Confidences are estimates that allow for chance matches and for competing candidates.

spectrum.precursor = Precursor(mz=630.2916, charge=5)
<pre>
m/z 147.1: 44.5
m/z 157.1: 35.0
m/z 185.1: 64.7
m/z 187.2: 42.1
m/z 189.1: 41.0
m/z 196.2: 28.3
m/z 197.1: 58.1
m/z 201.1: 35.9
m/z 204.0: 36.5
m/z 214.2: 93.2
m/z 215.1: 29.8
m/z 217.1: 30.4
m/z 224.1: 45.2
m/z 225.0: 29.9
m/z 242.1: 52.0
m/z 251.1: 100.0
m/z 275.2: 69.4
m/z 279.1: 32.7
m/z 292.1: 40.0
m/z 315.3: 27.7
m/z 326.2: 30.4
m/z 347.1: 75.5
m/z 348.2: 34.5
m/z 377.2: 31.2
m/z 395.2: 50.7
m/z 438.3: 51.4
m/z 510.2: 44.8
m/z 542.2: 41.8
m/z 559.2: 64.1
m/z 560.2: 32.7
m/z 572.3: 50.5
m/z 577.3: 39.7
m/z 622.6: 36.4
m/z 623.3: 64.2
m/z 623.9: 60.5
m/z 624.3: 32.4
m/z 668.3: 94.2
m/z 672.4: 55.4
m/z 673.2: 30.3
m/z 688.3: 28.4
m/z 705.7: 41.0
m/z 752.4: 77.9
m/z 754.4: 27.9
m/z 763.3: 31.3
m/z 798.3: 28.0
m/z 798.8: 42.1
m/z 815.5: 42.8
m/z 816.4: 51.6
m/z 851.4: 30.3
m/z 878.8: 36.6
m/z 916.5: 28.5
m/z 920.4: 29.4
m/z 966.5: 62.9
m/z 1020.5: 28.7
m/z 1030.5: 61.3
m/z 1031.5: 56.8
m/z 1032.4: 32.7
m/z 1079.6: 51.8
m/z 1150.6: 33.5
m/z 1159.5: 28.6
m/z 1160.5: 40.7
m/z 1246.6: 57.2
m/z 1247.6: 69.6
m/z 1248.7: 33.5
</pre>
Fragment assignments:
- 147.1: y_1
- 214.2: a_2
- 242.1: b_2
- 275.2: y_2
- 315.3: a_3
- 438.3: y_3
- 559.2: b_5-18
- 577.3: b_5
- 668.3: y_5
- 672.4: b_6-18
- 673.2: b_6-18 isotope
- 798.8: y_13^2
- 815.5: y_6
- 878.8: y_14^2
- 916.5: y_7
- 1030.5: y_8
- 1159.5: y_9
- 1246.6: y_10
Leading candidate: QLTSFIEKGQEMC[Carbamidomethyl]ADYSENTFTEYKK
Certainty: confident, 99%
Other contenders: none
Monoisotopic mass: 3146.4213 Da; Explained intensity: 32%; Bond coverage: 13 of 25; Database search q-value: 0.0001; From protein: Vitamin D-binding protein (Gc, P21614); Protein's organism: Mus musculus; Observed mass: 3146.422 Da; Order not shown by the fragments: Q1-L2, T3-F5, I6-M12, A14-Y16, T22-E23

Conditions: Sample: Mus musculus. Proteolysis was carried out with trypsin. Fragment tolerance: 0.5 m/z.